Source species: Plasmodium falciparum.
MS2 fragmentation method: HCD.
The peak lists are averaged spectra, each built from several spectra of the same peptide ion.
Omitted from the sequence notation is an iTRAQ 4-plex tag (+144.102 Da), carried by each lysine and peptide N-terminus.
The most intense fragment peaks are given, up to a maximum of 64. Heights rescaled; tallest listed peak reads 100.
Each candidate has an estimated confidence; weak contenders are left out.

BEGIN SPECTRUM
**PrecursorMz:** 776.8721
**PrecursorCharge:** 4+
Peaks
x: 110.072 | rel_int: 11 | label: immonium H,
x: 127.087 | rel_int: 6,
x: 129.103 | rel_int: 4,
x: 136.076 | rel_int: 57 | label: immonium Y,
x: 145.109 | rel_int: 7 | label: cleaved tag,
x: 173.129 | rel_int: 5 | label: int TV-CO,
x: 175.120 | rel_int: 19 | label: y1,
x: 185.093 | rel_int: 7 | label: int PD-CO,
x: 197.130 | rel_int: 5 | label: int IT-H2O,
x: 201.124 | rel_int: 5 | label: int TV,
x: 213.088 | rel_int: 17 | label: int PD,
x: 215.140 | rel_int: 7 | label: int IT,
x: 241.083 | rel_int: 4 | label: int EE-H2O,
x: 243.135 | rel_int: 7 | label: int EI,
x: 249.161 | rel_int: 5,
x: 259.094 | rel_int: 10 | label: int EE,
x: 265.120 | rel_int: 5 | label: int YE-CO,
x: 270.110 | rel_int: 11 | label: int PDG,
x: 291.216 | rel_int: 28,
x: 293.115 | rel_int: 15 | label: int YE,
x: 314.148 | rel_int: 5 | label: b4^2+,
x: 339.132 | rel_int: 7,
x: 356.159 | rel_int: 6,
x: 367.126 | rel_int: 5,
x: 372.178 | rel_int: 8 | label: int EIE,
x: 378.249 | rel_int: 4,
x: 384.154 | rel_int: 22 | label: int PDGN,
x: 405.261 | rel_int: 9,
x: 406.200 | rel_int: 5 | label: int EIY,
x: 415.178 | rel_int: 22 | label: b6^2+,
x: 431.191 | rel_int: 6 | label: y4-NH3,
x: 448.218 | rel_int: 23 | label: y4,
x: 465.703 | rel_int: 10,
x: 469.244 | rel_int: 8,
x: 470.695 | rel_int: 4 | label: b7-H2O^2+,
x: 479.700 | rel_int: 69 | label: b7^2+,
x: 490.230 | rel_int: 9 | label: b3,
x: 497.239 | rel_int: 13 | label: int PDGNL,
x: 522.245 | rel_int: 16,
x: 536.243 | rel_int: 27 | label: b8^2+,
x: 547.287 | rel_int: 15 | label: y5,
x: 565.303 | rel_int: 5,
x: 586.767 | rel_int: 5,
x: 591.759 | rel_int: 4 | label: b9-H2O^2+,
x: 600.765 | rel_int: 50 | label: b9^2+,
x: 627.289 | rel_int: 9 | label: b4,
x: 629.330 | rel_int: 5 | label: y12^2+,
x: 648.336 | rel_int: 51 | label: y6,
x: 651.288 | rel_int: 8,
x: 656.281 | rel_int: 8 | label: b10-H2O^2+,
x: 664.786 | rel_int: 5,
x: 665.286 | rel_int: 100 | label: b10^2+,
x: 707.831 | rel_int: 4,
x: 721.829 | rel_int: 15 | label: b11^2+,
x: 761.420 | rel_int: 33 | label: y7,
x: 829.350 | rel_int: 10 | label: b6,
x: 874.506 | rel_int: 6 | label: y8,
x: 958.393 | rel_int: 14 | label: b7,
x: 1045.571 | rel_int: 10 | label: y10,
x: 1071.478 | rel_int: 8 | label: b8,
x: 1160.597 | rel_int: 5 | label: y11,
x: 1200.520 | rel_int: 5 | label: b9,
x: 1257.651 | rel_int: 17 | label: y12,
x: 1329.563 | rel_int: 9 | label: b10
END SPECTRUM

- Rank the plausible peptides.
  SEEHSDEIEEIYELPDGNLITVGSER
Reliability: 99%
Could also be: -